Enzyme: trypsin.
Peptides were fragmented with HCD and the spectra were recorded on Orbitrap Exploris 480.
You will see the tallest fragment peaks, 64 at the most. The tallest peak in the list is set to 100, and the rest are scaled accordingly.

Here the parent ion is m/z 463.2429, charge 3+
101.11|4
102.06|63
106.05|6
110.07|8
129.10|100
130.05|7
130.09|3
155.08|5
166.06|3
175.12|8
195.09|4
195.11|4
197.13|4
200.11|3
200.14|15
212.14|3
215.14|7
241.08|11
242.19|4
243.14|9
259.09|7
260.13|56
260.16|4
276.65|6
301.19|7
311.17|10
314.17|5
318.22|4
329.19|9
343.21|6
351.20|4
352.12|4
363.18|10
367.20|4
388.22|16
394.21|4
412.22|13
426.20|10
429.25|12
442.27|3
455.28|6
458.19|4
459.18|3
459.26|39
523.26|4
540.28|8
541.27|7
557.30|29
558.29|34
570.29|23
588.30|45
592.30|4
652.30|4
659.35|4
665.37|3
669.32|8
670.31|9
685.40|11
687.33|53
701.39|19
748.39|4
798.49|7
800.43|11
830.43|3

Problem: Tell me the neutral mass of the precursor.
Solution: 1386.707 Da. Working: subtract the proton mass 1.00728 from the m/z, then multiply by 3.

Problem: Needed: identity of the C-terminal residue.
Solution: Serine, S.

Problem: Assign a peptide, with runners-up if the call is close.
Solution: KTAQEELEAKPGS
Estimated probability: 0.99

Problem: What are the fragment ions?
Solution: 106.05 [y1]; 260.13 [y3]; 388.22 [y4]; 459.26 [y5]; 588.30 [y6]; 701.39 [y7]; 351.20 [y7(2+)]; 830.43 [y8]; 363.18 [y10(3+)]; 301.19 [b3]; 429.25 [b4]; 558.29 [b5]; 687.33 [b6]; 800.43 [b7]; 570.29 [y6-H2O]; 212.14 [b2-H2O]; 412.22 [b4-NH3]; 540.28 [b5-H2O]; 541.27 [b5-NH3]; 669.32 [b6-H2O]; 670.31 [b6-NH3]; 101.11 [a1]; 155.08 [int(PG)]; 200.11 [int(AQ)]; 200.14 [int(AK)]; 215.14 [int(EL-CO)]; 241.08 [int(EE-H2O)]; 243.14 [int(EL)]; 259.09 [int(EE)]; 311.17 [int(EAK-H2O)]; 314.17 [int(LEA)]; 329.19 [int(EAK)]; 442.27 [int(LEAK)]; 458.19 [int(AQEE)]; 102.06 [immonium E]